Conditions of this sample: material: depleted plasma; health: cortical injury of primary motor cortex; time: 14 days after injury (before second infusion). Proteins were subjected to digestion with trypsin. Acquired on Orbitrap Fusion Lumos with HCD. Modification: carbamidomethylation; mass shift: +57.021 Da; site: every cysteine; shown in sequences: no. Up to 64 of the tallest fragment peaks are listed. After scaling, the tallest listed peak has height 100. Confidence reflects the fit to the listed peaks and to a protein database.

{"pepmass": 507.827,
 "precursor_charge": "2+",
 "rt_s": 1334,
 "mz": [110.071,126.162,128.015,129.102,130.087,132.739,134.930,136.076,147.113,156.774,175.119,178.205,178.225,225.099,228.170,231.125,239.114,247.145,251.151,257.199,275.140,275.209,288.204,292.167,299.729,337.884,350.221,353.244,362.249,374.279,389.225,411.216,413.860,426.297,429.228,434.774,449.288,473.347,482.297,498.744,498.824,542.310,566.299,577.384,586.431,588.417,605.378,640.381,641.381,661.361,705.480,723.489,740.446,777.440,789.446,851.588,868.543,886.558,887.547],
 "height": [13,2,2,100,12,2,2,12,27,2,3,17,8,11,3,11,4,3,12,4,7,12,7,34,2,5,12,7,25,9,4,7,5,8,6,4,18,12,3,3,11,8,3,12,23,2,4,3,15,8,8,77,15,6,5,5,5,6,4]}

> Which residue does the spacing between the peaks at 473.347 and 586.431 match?
The spacing of 113.084 matches leucine or isoleucine (L/I), whose residue mass is 113.084.

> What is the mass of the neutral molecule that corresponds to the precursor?
A neutral mass of 1013.639 Da follows from (m/z − 1.00728) × 2.

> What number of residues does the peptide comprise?
A total of 8 residues.

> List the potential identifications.
YKHLVVKK
How sure: 0.99
Alternatives: n/a

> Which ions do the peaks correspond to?
y1-H2O	129.10
y6	723.49
b2	292.17
y1	147.11
y6++	362.25
y5	586.43
internal HLVV	449.29
b5	641.38
b6	740.45
immonium H	110.07
y4	473.35
y2	275.21
y1-NH3	130.09
immonium Y	136.08
internal HL	251.15
internal HLV	350.22
parent-H2O++	498.82
y3	374.28
b4	542.31
y7++	426.30
b2-NH3	275.14
b3-H2O	411.22
b3	429.23
b7	868.54
y7	851.59
y2-H2O	257.20
b7++	434.77
internal VK	228.17

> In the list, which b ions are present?
b2, b3, b4, b5, b6 and b7.

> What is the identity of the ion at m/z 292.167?
Peak m/z 292.167 -> b2: the first 2 residues (YK), charge 1+.